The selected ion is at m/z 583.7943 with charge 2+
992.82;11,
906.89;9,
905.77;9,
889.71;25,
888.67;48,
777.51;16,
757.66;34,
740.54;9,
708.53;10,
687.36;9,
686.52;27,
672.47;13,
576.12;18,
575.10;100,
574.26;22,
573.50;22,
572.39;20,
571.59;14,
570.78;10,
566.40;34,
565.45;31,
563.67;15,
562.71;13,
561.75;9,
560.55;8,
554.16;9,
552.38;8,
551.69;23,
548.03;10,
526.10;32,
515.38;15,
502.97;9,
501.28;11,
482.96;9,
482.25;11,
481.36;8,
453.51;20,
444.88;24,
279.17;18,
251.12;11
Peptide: FMMANGQLVR
Match probability: 99%
Molecular formula: C50H83N15O13S2
Precursor mass error: +0.4 ppm
Share of listed intensity explained: 46%
Cleavages seen: 5 of 9
Measured neutral mass: 1165.574 Da
Assignments:
992.82;11 "unknown",
906.89;9 "unknown",
905.77;9 "unknown",
889.71;25 "y8 isotope",
888.67;48 "y8",
777.51;16 "unknown",
757.66;34 "y7",
740.54;9 "y7-NH3",
708.53;10 "unknown",
687.36;9 "y6 isotope",
686.52;27 "y6",
672.47;13 "unknown",
576.12;18 "unknown",
575.10;100 "parent-H2O²⁺",
574.26;22 "unknown",
573.50;22 "unknown",
572.39;20 "y5",
571.59;14 "unknown",
570.78;10 "unknown",
566.40;34 "unknown",
565.45;31 "unknown",
563.67;15 "unknown",
562.71;13 "unknown",
561.75;9 "unknown",
560.55;8 "unknown",
554.16;9 "unknown",
552.38;8 "unknown",
551.69;23 "unknown",
548.03;10 "unknown",
526.10;32 "unknown",
515.38;15 "y4",
502.97;9 "unknown",
501.28;11 "unknown",
482.96;9 "unknown",
482.25;11 "unknown",
481.36;8 "b4",
453.51;20 "unknown",
444.88;24 "y8²⁺",
279.17;18 "b2",
251.12;11 "a2"

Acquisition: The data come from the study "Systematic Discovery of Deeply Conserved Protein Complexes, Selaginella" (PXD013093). Sample: Selaginella moellendorffii. Digested with trypsin. Acquisition instrument: Orbitrap Fusion Lumos. The fragment scans are low resolution (about ±0.5 m/z).